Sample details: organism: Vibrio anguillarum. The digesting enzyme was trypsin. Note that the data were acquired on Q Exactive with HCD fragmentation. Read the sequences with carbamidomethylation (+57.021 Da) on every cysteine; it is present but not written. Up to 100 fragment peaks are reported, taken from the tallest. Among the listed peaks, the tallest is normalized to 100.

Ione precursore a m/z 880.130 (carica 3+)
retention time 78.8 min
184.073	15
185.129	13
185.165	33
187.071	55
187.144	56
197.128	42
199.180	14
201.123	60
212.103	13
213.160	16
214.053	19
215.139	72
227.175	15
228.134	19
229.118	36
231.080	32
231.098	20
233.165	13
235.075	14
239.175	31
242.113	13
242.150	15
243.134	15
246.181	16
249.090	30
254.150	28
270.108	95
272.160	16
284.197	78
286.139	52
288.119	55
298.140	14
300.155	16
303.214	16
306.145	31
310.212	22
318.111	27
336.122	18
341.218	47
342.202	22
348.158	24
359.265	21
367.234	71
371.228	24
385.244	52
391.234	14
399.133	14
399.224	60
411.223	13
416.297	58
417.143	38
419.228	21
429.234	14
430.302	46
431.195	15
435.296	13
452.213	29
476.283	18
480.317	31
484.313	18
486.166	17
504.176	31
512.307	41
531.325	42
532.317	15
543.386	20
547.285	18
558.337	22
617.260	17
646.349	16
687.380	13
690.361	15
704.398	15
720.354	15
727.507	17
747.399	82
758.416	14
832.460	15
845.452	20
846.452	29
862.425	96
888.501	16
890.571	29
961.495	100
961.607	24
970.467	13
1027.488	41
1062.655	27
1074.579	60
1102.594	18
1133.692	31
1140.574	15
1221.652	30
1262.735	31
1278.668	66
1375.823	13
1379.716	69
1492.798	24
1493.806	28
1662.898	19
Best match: DATM(ox)SILDIGLLTGFIVDTDDLKR
Posterior probability: 99%
Modified residues: oxidation on M4; Elemental formula: C115H192N28O40S; Calculated mass: 2637.3571 Da; Intensity explained: 48%; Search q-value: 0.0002; Observed mass: 2637.368 Da; Order taken from the database: D1-A2, M4-D8, G10-L11, K23-R24
Fragment annotation:
187.071 b2
254.150 int LTG-H2O
270.108 b3-H2O
272.160 int LTG
284.197 int IGL
286.139 int DIG
288.119 b3
303.214 y2
306.145 int TGF
318.111 int TM(ox)S-H2O
336.122 int TM(ox)S
342.202 int ILD
348.158 int M(ox)SI
385.244 int GLLT
399.224 int LDIG
416.297 y3
417.143 b4-H2O
419.228 int LTGF
429.234 int SILD
504.176 b5-H2O
531.325 y4
617.260 b6-H2O
646.349 y5
690.361 y12++
747.399 y6
862.425 y7
888.501 y16++
961.495 y8
1074.579 y9
1221.652 y10
1278.668 y11
1379.716 y12
1492.798 y13
1493.806 y13 isotope
1662.898 y15